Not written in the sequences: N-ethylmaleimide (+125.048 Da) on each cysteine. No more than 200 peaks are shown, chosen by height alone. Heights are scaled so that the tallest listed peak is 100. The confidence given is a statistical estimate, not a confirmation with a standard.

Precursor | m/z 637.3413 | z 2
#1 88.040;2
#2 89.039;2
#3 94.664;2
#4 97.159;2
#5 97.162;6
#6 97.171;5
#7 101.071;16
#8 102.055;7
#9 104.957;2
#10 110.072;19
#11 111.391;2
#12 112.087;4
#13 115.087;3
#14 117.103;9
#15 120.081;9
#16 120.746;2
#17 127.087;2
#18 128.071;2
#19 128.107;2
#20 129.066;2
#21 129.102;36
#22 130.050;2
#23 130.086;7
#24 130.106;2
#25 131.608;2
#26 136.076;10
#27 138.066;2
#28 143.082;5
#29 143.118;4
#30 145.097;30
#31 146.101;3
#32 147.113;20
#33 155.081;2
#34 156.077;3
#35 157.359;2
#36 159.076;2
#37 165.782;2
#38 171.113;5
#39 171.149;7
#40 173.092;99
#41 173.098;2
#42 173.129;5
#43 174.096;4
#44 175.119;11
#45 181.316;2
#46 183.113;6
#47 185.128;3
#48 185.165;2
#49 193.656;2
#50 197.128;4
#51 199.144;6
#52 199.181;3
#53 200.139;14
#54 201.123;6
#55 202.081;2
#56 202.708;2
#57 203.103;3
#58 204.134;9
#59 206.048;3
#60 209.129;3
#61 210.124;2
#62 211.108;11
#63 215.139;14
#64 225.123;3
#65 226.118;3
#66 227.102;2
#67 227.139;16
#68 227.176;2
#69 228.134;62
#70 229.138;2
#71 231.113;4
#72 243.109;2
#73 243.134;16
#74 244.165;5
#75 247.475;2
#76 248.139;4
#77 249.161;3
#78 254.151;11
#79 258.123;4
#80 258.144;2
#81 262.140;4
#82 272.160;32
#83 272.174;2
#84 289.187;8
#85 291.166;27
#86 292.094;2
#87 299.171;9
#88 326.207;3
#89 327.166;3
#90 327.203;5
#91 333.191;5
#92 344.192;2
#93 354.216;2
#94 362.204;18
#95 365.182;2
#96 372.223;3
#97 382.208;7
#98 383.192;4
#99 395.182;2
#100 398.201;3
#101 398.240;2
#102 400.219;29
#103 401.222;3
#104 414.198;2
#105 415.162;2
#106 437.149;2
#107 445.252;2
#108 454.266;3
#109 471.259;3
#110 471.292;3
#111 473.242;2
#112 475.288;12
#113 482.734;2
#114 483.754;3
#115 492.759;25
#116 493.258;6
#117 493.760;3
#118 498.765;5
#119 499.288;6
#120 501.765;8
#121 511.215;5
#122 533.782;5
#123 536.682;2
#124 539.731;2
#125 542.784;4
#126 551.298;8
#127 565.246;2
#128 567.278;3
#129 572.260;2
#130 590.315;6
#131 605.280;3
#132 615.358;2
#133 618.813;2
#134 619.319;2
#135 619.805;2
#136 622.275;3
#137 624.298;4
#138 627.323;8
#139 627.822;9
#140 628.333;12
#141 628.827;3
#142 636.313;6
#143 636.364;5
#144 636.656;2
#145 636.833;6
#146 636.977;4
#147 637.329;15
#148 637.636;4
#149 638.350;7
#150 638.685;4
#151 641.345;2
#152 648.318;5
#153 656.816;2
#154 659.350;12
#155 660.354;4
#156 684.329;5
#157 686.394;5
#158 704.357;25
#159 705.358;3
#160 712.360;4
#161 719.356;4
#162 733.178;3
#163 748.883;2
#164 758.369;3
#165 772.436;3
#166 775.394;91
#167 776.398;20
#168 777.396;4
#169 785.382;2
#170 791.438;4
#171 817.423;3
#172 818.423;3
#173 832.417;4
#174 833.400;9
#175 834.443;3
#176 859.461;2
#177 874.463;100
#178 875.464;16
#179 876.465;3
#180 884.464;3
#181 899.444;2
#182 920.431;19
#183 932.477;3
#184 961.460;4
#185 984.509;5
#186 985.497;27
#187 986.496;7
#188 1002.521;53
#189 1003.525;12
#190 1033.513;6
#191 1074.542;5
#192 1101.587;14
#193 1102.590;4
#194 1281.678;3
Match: TAVQVANDLASGK (firm, 99%)
Formula: C53H92N16O20
Theoretical neutral mass: 1272.6674 Da
Mass error: +0.5 ppm
Explained intensity: 63%
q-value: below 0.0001
Protein match: Trifunctional enzyme subunit alpha, mitochondrial (Mtpalpha, Q9V397)
Residues: 254-266
Protein's organism: Drosophila melanogaster
Measured neutral mass: 1272.668 Da
Assigned peaks:
y1: 147.11
y2: 204.13
y3: 291.17
y4: 362.20
y5: 475.29
y6: 590.32
y7: 704.36
y8: 775.39
y9: 874.46
y10: 1002.52
y10^2: 501.77
y11: 1101.59
y11^2: 551.30
b2: 173.09
b3: 272.16
b4: 400.22
b5: 499.29
y1-H2O: 129.10
y1-NH3: 130.09
y4-H2O: 344.19
y8-NH3: 758.37
y10-H2O: 984.51
y10-NH3: 985.50
y10-H2O^2: 492.76
y11-NH3^2: 542.78
b2-H2O: 155.08
b3-H2O: 254.15
b4-H2O: 382.21
b4-NH3: 383.19
a2: 145.10
a3: 244.17
a4: 372.22
a5: 471.29
prec-H2O^2: 628.33
internal AV-CO: 143.12
internal AS: 159.08
internal AV: 171.11
internal LA: 185.13
internal VQ-CO: 200.14
internal VQ: 228.13
internal AVQ: 299.17
internal VQV: 327.20
internal AVQV: 398.24
internal ANDL: 414.20
imm D: 88.04
imm Q: 101.07
y1-H2O isotope: 130.11
a2 isotope: 146.10
b2 isotope: 174.10
internal VQ isotope: 229.14
b4 isotope: 401.22
y10-H2O^2 isotope: 493.26
y10-H2O^2 2nd isotope: 493.76
y7 isotope: 705.36
y8 isotope: 776.40
y8 2nd isotope: 777.40
y9 isotope: 875.46
y9 2nd isotope: 876.47
y10-NH3 isotope: 986.50
y10 isotope: 1003.53
y11 isotope: 1102.59

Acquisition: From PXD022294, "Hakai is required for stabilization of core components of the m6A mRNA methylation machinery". Organism of origin: Drosophila melanogaster. The sample: strain: S2R+; material: cells; genotype: control knockdown (lacZ dsRNA). The proteins underwent trypsin digestion. Instrument and fragmentation method: Q Exactive Plus, HCD.